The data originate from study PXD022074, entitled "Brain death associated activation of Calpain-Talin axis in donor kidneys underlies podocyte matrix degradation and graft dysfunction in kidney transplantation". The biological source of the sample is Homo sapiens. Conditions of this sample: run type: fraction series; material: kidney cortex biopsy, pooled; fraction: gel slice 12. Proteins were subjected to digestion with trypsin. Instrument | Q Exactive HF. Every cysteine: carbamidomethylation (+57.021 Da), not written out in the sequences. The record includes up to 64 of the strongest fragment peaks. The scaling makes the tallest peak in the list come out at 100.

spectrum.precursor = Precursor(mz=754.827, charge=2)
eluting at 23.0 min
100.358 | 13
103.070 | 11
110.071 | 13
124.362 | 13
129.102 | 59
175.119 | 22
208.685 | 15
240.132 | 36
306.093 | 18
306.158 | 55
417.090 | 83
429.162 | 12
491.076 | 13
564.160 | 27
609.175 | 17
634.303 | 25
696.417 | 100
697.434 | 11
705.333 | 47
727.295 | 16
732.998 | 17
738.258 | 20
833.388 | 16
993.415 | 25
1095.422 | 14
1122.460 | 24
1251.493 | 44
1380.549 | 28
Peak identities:
mz,ion
175.119,y1
306.158,y2
634.303,y6
705.333,y7
833.388,y8
993.415,y9
1122.460,y10
1251.493,y11
1380.549,y12
240.132,b2-H2O
Hits:
1. KEEECQAGAAEMR (99%)
Mods: only the fixed ones
Explained intensity: 41%
Bonds covered: 9 of 12
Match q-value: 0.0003
Protein: CDK5 regulatory subunit-associated protein 3 (CDK5RAP3, Q96JB5)
Residues: 146-158
Species: Homo sapiens